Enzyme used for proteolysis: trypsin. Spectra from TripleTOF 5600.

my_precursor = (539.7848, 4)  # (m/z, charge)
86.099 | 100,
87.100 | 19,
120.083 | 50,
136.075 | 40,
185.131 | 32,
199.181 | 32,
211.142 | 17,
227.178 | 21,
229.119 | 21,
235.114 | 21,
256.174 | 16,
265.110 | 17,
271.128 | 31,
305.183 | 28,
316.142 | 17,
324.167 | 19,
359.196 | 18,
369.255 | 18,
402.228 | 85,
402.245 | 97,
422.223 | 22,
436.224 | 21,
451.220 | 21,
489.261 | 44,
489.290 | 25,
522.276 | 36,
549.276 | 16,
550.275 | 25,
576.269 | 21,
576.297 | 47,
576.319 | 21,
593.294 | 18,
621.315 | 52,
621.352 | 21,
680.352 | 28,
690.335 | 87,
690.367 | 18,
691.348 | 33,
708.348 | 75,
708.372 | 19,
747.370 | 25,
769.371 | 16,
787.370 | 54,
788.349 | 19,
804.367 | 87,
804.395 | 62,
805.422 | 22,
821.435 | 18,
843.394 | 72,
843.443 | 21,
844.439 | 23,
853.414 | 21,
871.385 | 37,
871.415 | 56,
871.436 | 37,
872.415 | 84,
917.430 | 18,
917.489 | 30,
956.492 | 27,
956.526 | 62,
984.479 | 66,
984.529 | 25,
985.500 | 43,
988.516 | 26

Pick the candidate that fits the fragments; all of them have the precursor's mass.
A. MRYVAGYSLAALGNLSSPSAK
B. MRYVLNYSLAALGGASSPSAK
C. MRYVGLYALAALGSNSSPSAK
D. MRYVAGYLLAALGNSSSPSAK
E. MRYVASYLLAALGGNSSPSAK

MRYVASYLLAALGGNSSPSAK, option E. b and y ions matched: 7 for A, 9 for B, 8 for C, 8 for D and 14 for E.

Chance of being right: 99%
Peak annotations:
86.099 → imm L/I
690.335 → y7
402.228 → y4
708.348 → b6
984.479 → b8
804.395 → y9
871.415 → b7
787.370 → y9-NH3
621.315 → b5
576.297 → y6
489.261 → y5
136.075 → imm Y
680.352 → a6
305.183 → y3
988.516 → y11
550.275 → b4
747.370 → y8
844.439 → y18-H2O^2
451.220 → b3
853.414 → b7-H2O